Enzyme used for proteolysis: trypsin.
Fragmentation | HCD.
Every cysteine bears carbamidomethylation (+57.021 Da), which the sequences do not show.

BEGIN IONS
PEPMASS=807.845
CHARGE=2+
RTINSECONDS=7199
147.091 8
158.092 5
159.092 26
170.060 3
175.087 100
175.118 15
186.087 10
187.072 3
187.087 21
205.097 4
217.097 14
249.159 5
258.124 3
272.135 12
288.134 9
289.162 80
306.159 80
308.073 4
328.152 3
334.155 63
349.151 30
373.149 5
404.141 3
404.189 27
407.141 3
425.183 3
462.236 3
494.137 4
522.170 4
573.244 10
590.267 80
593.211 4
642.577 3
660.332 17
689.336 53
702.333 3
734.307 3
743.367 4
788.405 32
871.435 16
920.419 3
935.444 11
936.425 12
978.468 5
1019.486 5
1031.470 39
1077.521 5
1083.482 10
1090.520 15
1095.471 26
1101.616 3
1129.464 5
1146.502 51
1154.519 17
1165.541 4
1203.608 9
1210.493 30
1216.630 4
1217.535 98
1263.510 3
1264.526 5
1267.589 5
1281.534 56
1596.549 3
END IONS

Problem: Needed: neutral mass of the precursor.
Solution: The value is 1613.675 Da, the product of (m/z − 1.00728) and 2.

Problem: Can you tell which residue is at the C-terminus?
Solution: It is arginine (R).

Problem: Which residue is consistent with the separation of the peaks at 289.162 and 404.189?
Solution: Gap: 115.027 | Match: aspartate (D) | Residue mass: 115.027

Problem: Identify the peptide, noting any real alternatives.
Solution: FWADCM(+15.99)VVWDNR
Probability: 99%

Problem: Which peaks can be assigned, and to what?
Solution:
* 158.092 = y1-NH3+
* 159.092 = imm. W
* 175.118 = y1+
* 187.072 = int AD
* 258.124 = int WA
* 272.135 = y2-NH3+
* 289.162 = y2+
* 306.159 = a2+
* 308.073 = int CM(+15.99)
* 334.155 = b2+
* 373.149 = int WAD
* 404.189 = y3+
* 407.141 = int CM(+15.99)V
* 494.137 = int ADCM(+15.99)
* 522.170 = int DCM(+15.99)V
* 573.244 = y4-NH3+
* 590.267 = y4+
* 689.336 = y5+
* 734.307 = y11++
* 788.405 = y6+
* 935.444 = y7+
* 1031.470 = y8-CH4SO+
* 1095.471 = y8+
* 1146.502 = y9-CH4SO+
* 1210.493 = y9+
* 1217.535 = y10-CH4SO+
* 1281.534 = y10+